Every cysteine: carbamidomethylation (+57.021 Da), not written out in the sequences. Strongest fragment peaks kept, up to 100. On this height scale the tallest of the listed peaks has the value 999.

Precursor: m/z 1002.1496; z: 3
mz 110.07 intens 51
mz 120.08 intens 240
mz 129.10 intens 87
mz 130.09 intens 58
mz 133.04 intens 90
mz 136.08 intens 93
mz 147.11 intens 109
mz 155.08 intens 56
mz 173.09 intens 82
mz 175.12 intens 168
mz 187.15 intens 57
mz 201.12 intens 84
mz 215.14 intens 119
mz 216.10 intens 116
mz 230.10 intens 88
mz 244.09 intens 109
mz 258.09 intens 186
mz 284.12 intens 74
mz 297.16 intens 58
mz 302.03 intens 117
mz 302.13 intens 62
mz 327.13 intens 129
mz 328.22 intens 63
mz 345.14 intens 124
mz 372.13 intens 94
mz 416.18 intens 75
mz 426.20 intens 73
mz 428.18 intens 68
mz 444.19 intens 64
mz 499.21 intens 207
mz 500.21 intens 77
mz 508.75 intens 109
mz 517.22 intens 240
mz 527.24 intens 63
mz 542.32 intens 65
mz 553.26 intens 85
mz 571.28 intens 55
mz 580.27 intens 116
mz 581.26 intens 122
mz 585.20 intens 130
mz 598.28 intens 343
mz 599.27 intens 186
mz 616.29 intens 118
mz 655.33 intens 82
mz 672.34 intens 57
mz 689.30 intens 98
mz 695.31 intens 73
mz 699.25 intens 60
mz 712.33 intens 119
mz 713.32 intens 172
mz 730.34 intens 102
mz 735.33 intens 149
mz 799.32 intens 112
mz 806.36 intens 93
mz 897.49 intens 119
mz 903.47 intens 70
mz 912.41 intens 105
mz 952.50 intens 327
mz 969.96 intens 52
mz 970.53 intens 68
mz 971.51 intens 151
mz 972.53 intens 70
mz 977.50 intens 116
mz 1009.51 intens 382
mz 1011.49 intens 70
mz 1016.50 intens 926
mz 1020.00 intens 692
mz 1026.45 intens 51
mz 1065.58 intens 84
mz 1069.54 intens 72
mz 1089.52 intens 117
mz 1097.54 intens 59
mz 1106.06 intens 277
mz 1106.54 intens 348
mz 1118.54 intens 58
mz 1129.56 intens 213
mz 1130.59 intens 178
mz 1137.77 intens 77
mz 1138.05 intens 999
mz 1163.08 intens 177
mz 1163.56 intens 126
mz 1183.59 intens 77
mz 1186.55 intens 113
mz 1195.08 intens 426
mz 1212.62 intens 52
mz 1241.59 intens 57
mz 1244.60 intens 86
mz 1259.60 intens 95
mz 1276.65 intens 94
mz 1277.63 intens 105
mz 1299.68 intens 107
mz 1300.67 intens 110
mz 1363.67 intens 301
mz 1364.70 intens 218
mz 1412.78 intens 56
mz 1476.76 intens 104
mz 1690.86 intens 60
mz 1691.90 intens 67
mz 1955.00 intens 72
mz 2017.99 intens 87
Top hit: ATENTVNPCPDDTLISFLPLAHM[+15.9949]FER
Chance of being right: 98%
PTMs: oxidation on M23
Error: +5.4 ppm
Explained intensity: 60%
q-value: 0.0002
Protein match: Long-chain-fatty-acid--CoA ligase 1 (ACSL1, P33121)
Measured neutral mass: 3003.427 Da
Residues the ladder does not order: A1-T2, P10-D11, D12-L14, F17-L18, P19-L20, H22-E25
Marked peaks: 110.07 (imm. H), 120.08 (imm. F), 133.04 (imm. C(cam)), 155.08 (b2-H2O), 173.09 (b2), 175.12 (y1), 187.15 (int TL-CO), 201.12 (int TV), 215.14 (int TL), 216.10 (int NT), 230.10 (int PC-CO), 244.09 (int EN), 258.09 (int PC), 284.12 (b3-H2O), 302.13 (b3), 327.13 (int TEN-H2O), 328.22 (int TLI), 345.14 (int TEN), 372.13 (int NPC), 416.18 (b4), 499.21 (b5-H2O), 508.75 (y8 2+), 517.22 (b5), 585.20 (int PCPDD), 598.28 (b6-H2O), 599.27 (b6-NH3), 616.29 (b6), 655.33 (int PDDTLI), 712.33 (b7-H2O), 713.32 (b7-NH3), 730.34 (b7), 735.33 (y5), 806.36 (y6), 903.47 (y15 2+), 952.50 (y8-CH4SO), 1009.51 (y17 2+), 1016.50 (y8), 1065.58 (y9-CH4SO), 1089.52 (y18 2+), 1138.05 (y19 2+), 1186.55 (y20-NH3 2+), 1195.08 (y20 2+), 1244.60 (y21 2+), 1276.65 (y10), 1299.68 (y11-CH4SO), 1300.67 (y11-CH4SO isotope), 1363.67 (y11), 1412.78 (y12-CH4SO), 1476.76 (y12), 2017.99 (y17)

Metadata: The biological material was derived from Homo sapiens. The sample: run type: pooled QC; method: Q Exactive HF-X, label-free data-dependent acquisition, unfractionated. enzyme=trypsin. How were the ions fragmented? By HCD.